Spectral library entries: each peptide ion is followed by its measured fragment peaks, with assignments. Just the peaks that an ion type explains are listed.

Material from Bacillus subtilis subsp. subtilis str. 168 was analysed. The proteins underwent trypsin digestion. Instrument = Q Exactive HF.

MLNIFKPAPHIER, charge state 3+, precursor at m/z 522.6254
-----
102.055: 8.7 "imm(E)"
104.053: 32.9 "imm(M)"
110.072: 36.1 "imm(H)"
120.081: 66.5 "imm(F)"
175.119: 31.7 "y1"
200.140: 37.6 "int(LN-CO)"
217.137: 100.0 "a2"
228.135: 25.8 "int(LN)"
235.119: 7.4 "int(PH)"
245.132: 23.7 "b2"
276.171: 21.1 "int(FK)"
326.182: 27.8 "y5^2+"
359.174: 22.4 "b3"
375.203: 7.3 "int(NIF)"
410.227: 18.0 "y7^2+"
417.246: 6.9 "y3"
441.251: 15.6 "y11^3+"
474.275: 19.1 "y8^2+"
478.946: 10.7 "y12^3+"
516.949: 8.4 "precursor-NH3^3+"
547.810: 8.9 "y9^2+"
548.312: 10.8 "y9^2+ isotope"
604.351: 8.4 "y10^2+"
651.359: 10.8 "y5"
661.374: 39.2 "y11^2+"
717.914: 7.4 "y12^2+"
819.448: 73.2 "y7"
1094.611: 10.6 "y9"
-----
Assignment confidence: confident, 99%

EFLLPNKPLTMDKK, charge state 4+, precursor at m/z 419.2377
-----
102.055: 5.3 "a1"
120.081: 67.9 "imm(F)"
129.102: 61.2 "y1-H2O"
130.086: 15.5 "y1-NH3"
147.113: 18.9 "y1"
183.149: 9.2 "int(LP-CO)"
184.108: 8.9 "int(PN-CO)"
199.181: 47.8 "int(LL-CO)"
211.145: 8.1 "int(LP)"
212.103: 14.8 "int(PN)"
215.139: 7.6 "int(LT)"
227.176: 10.7 "int(LL)"
243.145: 6.7 "int(NK)"
244.129: 6.4 "int(DK)"
249.123: 11.5 "a2"
259.108: 10.5 "b2-H2O"
275.208: 30.2 "y2"
340.198: 12.6 "int(PNK)"
372.192: 18.4 "b3-H2O"
390.235: 8.0 "y3"
391.221: 100.0 "y10^3+"
428.916: 34.9 "y11^3+"
480.781: 5.6 "y8^2+"
521.275: 9.1 "y4"
537.802: 9.6 "y9^2+"
586.329: 51.4 "y10^2+"
622.323: 8.3 "y5"
832.461: 19.1 "y7"
-----
Assignment confidence: confident, 99%

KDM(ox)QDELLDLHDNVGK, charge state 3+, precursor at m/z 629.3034
-----
101.071: 6.5 "imm(Q)"
102.055: 8.9 "imm(E)"
110.072: 58.3 "imm(H)"
129.102: 100.0 "y1-H2O"
130.086: 28.2 "y1-NH3"
147.113: 29.6 "y1"
186.124: 17.8 "y2-H2O"
204.134: 42.2 "y2"
230.077: 10.8 "int(DN)"
244.129: 8.5 "b2"
251.150: 6.2 "int(LH)"
253.093: 8.3 "int(HD)"
303.203: 7.1 "y3"
335.169: 42.3 "y6^2+"
391.128: 6.0 "int(DM(ox)Q)"
391.711: 49.7 "y7^2+"
417.246: 10.0 "y4"
449.225: 10.6 "y8^2+"
466.204: 7.1 "int(HDNV)"
505.767: 6.0 "y9^2+"
532.272: 25.8 "y5"
562.309: 9.3 "y10^2+"
607.971: 49.4 "precursor-CH4SO^3+"
623.301: 8.5 "precursor-H2O^3+"
623.629: 32.7 "precursor-NH3^3+"
634.251: 12.6 "b5"
669.331: 32.9 "y6"
699.294: 7.2 "b6-CH4SO"
763.293: 17.2 "b6"
782.417: 13.7 "y7"
792.352: 10.9 "b13^2+"
841.886: 7.0 "b14^2+"
848.385: 6.9 "a7"
876.376: 22.2 "b7"
879.404: 16.7 "y15^2+"
897.443: 29.3 "y8"
1010.527: 14.0 "y9"
1040.489: 8.1 "b9-CH4SO"
1104.487: 17.2 "b9"
1217.573: 9.8 "b10"
-----
Assignment confidence: confident, 99%